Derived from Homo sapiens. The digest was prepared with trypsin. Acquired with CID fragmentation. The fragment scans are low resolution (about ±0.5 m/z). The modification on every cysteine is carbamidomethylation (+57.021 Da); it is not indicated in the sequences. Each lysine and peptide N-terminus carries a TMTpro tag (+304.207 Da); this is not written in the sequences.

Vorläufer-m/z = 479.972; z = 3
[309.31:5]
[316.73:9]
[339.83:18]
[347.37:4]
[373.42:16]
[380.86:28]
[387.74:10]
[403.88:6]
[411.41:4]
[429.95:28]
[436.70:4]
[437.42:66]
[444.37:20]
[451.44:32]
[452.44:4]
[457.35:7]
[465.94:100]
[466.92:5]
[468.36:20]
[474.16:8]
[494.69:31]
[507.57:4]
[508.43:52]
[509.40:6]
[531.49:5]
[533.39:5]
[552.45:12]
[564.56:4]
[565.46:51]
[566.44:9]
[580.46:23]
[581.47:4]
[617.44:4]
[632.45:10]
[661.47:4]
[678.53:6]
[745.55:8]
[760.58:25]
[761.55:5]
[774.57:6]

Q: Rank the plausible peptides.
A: EVVQLGGK
How sure: 0.99

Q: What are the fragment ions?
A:
  339.83 y4^2
  380.86 b4^2
  403.88 y5^2
  437.42 b5^2
  451.44 y1
  452.44 y1 isotope
  465.94 b6^2
  474.16 precursor-H2O^3
  494.69 b7^2
  508.43 y2
  509.40 y2 isotope
  533.39 b2
  565.46 y3
  566.44 y3 isotope
  632.45 b3
  661.47 y4-NH3
  678.53 y4
  760.58 b4
  761.55 b4 isotope